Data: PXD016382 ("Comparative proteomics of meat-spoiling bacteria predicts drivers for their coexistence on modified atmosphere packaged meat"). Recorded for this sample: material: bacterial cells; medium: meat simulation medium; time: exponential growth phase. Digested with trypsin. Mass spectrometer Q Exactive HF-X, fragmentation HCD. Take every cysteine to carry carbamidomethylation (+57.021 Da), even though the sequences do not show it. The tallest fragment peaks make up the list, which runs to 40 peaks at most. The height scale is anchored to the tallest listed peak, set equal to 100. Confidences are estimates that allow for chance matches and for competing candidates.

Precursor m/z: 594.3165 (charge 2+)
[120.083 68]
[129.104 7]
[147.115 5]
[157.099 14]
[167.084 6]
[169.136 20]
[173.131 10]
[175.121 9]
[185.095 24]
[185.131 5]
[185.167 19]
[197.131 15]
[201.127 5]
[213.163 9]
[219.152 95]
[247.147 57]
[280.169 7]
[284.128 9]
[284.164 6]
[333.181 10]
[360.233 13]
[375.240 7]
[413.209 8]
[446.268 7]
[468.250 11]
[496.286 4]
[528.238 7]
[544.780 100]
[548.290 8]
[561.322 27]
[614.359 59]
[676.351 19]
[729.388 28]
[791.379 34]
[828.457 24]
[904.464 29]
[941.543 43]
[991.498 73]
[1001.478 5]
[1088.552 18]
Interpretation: VPSLDDWSLR, probability 0.99
Error: +17.0 ppm
Bond coverage: 8 of 9
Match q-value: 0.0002
Order taken from the database: S8-L9
Peak annotations: 169.136 a2, 175.121 y1, 197.131 b2, 284.164 b3, 375.240 y3, 413.209 PSLD internal, 528.238 PSLDD internal, 544.780 y9++, 561.322 y4, 676.351 y5, 791.379 y6, 904.464 y7, 991.498 y8, 1088.552 y9
Probable second peptide in the scan: FVLVDPALADK (2+, m/z 594.35): 147.115 y1, 247.147 b2, 333.181 y3, 360.233 b3, 446.268 y4, 614.359 y6, 729.388 y7, 828.457 y8, 941.543 y9